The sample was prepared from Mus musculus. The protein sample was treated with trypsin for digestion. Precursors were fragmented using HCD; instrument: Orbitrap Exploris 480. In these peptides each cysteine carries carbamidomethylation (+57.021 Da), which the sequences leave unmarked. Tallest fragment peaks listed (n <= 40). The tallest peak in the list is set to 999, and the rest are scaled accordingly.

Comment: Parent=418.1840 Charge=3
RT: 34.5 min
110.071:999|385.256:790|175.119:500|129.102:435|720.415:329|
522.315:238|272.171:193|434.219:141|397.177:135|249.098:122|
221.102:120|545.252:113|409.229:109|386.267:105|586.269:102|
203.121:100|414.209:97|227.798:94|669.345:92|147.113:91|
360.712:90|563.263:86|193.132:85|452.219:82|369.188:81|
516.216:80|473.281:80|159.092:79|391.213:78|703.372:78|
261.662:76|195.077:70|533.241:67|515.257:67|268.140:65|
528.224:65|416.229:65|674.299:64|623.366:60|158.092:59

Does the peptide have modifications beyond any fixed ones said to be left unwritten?
Yes - oxidation on M4.

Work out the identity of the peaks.
175.12 [y1], 434.22 [y3], 563.26 [y4], 414.21 [b3], 158.09 [y1-NH3], 545.25 [y4-H2O], 674.30 [y5-H2O], 268.14 [b2-NH3], 397.18 [b3-NH3]

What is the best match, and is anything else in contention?
QREM(+15.99)EEQMR (prob. 95%)